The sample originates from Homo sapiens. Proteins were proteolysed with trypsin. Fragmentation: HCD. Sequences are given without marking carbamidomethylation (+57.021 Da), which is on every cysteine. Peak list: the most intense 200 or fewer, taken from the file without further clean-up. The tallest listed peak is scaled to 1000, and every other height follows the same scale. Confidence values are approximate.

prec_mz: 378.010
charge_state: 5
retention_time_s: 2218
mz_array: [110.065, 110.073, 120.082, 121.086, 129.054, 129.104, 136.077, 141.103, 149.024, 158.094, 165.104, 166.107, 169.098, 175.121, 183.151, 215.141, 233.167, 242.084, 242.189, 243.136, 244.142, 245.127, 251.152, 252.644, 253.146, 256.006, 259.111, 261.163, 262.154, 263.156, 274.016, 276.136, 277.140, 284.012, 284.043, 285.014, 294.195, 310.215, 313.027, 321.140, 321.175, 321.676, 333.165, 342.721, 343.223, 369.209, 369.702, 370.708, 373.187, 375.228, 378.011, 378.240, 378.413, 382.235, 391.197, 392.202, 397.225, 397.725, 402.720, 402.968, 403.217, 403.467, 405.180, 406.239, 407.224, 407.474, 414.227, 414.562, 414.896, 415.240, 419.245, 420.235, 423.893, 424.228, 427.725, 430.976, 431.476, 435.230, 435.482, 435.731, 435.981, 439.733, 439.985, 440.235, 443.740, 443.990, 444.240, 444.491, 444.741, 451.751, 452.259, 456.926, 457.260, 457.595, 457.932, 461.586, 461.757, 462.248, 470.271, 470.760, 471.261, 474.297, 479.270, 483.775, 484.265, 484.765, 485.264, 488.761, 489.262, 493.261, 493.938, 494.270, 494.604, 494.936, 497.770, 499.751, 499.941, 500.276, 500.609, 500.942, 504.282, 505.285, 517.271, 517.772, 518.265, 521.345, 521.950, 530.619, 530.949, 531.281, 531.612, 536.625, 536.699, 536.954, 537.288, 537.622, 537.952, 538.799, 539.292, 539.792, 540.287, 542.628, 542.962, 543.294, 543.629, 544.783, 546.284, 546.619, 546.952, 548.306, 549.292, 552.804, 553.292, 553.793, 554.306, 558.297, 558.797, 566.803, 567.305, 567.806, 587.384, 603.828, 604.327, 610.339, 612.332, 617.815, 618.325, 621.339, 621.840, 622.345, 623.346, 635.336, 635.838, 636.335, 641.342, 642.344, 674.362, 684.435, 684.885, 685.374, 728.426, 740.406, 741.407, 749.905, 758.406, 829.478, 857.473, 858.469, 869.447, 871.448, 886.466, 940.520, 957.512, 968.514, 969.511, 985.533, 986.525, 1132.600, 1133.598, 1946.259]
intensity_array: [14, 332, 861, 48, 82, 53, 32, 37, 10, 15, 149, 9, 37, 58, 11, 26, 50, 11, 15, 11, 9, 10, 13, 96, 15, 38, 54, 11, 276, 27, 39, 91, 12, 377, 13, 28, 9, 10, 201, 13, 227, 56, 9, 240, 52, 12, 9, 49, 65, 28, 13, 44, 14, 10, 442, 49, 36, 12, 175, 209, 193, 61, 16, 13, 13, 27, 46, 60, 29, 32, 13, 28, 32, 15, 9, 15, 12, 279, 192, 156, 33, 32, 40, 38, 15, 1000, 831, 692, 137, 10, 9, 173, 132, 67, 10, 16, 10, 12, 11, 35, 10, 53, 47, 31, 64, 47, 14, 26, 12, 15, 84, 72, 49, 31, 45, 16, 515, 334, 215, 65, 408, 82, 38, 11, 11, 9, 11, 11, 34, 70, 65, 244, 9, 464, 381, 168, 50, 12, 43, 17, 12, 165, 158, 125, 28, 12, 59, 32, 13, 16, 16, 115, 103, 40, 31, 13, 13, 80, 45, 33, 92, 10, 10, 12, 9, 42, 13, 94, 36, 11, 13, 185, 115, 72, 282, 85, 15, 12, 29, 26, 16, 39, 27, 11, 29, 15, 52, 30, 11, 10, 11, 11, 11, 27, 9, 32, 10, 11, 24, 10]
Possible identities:
1. LFQEKRVNMVHIESR 0.99
Modified residues: none; Intensity explained: 36%; Bond coverage: 11 of 14; Observed mass: 1885.014 Da; Residues the ladder does not order: L1-F2, R6-N8
What each peak is:
* 120.082 = immonium F
* 499.941 = y12^3
* 391.197 = y3
* 504.282 = y4
* 500.276 = y12^3 13C
* 110.073 = immonium H
* 641.342 = y5
* 262.154 = y2
* 321.175 = y5^2
* 500.609 = y12^3 13C2
* 456.926 = y11^3
* 542.628 = y13^3
* 542.962 = y13^3 13C
* 457.260 = y11^3 13C
* 543.294 = y13^3 13C2
* 252.644 = y4^2
* 642.344 = y5 13C
* 505.285 = y4 13C
* 457.595 = y11^3 13C2
* 500.942 = y12^3 13C3
* 373.187 = y3-H2O
* 414.562 = y10^3 13C
* 175.121 = y1
* 321.676 = y5^2 13C
* 233.167 = a2
* 392.202 = y3 13C
* 370.708 = y6^2
* 121.086 = immonium F 13C
* 414.227 = y10^3
* 740.406 = y6
* 414.896 = y10^3 13C2
* 684.885 = y11^2
* 543.629 = y13^3 13C3
* 741.407 = y6 13C
* 263.156 = y2 13C
* 405.180 = FQE internal
* 461.586 = b11^3
* 158.094 = y1-NH3
* 253.146 = y4^2 13C
* 378.011 = parent^5
* 623.346 = b10^2
* 518.265 = b4
* 261.163 = b2
* 871.448 = y7
* 457.932 = y11^3 13C3
* 245.127 = y2-NH3
* 244.142 = y2-H2O